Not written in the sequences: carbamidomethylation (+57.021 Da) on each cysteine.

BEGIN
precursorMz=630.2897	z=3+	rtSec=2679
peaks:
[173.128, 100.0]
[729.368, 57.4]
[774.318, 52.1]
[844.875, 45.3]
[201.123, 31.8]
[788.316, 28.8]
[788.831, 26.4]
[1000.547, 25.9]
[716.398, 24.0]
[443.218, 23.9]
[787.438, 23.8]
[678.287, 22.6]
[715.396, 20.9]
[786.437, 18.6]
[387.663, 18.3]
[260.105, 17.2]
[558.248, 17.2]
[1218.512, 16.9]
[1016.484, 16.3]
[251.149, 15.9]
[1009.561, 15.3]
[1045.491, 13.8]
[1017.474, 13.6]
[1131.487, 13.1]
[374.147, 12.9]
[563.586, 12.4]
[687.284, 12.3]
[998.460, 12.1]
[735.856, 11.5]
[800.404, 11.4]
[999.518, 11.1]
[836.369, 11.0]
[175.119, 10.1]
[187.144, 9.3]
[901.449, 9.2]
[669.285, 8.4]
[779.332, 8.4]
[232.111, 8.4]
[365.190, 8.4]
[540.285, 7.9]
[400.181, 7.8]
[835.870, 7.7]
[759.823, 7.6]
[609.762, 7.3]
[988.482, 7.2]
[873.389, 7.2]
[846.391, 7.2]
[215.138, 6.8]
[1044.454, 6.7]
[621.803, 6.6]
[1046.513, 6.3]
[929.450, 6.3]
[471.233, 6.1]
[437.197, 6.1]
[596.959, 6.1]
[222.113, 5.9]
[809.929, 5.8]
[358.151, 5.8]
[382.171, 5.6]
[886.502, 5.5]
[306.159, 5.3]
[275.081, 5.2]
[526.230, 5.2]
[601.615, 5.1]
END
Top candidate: SLLGYHSGGGSVSEDHMR (99%)
Elemental formula: C78H121N25O28S
Calculated mass: 1887.8534 Da
Precursor mass error: -3.2 ppm
Explained intensity: 52%
Measured neutral mass: 1887.847 Da
Order not shown by the fragments: S1-L2, L3-G4
Matched peaks: 173.128 (a2), 774.318 (y6), 844.875 (y16^2+), 201.123 (b2), 443.218 (y3), 678.287 (y13^2+), 387.663 (y6^2+), 558.248 (y4), 1218.512 (y12), 1016.484 (b11), 1131.487 (y11), 563.586 (y16^3+), 687.284 (y5), 998.460 (b11-18), 836.369 (y16-17^2+), 175.119 (y1), 901.449 (a10), 779.332 (y15-18^2+), 835.870 (y16-18^2+), 759.823 (y14^2+), 609.762 (y12^2+), 988.482 (a11), 873.389 (y7), 929.450 (b10), 471.233 (internal-LGYH), 437.197 (y7^2+), 222.113 (y3^2+), 358.151 (internal-GYH), 306.159 (y2)

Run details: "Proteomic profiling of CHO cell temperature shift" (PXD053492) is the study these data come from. Sample organism: Cricetulus griseus. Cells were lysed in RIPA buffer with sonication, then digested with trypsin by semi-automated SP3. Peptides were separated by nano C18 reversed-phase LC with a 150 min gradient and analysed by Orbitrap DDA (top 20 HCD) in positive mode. Sample conditions: strain: CHO-K1 (monoclonal antibody producing); material: cells; medium: SFM-II; treatment: 37 °C (no shift). The sample was digested using trypsin. Peptides were fragmented with HCD and the spectra were recorded on Orbitrap Eclipse.